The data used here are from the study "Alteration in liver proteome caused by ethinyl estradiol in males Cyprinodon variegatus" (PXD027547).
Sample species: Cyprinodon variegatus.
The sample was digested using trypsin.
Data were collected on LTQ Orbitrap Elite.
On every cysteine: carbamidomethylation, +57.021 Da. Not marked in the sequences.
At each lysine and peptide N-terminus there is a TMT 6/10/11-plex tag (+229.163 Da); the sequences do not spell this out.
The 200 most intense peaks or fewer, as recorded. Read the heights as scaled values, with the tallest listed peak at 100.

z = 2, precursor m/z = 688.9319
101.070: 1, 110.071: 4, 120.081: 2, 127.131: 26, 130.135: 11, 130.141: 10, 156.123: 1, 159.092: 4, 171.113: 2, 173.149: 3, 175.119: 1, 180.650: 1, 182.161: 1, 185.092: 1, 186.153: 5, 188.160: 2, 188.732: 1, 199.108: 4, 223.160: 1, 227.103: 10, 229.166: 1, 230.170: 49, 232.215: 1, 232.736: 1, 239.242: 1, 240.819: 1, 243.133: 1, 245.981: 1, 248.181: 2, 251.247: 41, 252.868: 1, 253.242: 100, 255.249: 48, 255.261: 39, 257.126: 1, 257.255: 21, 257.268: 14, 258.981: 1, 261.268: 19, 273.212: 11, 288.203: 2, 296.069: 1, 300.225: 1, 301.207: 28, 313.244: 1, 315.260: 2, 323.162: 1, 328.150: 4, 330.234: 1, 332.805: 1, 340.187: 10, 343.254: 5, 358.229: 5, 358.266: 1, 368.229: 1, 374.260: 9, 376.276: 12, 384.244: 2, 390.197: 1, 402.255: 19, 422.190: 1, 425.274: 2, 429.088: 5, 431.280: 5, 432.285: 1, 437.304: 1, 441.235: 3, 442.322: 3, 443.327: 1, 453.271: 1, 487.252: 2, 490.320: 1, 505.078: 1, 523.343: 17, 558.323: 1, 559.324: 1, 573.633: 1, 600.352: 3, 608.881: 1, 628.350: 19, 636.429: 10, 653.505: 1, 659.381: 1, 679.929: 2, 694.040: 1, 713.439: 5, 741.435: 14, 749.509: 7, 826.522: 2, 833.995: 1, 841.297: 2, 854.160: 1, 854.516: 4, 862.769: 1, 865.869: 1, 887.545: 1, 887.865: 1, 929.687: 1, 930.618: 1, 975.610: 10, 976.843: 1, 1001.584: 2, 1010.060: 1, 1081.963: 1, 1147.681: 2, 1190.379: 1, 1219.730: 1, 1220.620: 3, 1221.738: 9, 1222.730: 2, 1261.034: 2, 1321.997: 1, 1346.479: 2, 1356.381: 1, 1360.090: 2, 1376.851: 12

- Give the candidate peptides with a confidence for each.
  1. ATPELIFK, secure

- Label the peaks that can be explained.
  120.081 immonium F; 127.131 reporter ion; 130.135 reporter ion; 130.141 reporter ion; 230.170 tag ion; 273.212 a1; 301.207 b1; 328.150 TPE internal; 340.187 PEL internal; 358.266 y1-H2O; 374.260 a2; 376.276 y1; 384.244 b2-H2O; 402.255 b2; 441.235 TPEL internal; 453.271 PELI internal; 523.343 y2; 600.352 a4; 628.350 b4; 636.429 y3; 679.929 prec-H2O++; 713.439 a5; 741.435 b5; 749.509 y4; 826.522 a6; 854.516 b6; 975.610 y6; 1001.584 b7; 1376.851 prec

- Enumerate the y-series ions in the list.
  y1, y2, y3, y4 and y6.

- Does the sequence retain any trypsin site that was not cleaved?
  It has none.